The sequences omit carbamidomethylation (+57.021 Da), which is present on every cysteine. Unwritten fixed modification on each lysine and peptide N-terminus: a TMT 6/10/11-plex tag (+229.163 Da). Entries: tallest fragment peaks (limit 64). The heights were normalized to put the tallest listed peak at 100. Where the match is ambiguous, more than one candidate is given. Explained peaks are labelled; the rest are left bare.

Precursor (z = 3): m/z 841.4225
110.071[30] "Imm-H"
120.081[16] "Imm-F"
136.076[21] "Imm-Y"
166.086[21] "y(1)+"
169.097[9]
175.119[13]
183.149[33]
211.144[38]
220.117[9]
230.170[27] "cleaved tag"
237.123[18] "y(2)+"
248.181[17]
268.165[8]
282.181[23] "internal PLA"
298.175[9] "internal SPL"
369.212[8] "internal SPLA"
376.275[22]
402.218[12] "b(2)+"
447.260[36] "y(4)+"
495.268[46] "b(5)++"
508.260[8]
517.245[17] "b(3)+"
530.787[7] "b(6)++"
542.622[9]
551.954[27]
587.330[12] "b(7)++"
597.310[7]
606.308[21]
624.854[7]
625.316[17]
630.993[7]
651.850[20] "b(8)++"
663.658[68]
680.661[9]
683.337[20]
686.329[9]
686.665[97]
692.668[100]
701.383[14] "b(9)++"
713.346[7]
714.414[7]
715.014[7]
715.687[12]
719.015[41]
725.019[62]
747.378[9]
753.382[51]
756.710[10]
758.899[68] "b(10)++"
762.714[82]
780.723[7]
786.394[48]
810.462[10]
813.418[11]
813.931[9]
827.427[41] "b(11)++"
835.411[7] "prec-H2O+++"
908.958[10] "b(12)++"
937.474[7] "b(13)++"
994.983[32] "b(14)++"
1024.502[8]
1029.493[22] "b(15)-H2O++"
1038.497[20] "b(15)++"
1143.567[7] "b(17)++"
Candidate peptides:
1. GDDKDAIEVDHYGDSPLAF 0.99
PTMs: only the fixed ones; Error: +3.1 ppm; Explained intensity: 37%; Bond coverage: 15 of 18; Species: Oceanidesulfovibrio marinus; Neutral mass: 2521.246 Da; Cleavage: one end was not made by the enzyme

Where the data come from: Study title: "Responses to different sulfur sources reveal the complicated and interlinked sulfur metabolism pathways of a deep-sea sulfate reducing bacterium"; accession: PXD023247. Species sampled: Oceanidesulfovibrio marinus. Protease used: trypsin. MS/MS on Q Exactive Plus, fragmentation by HCD.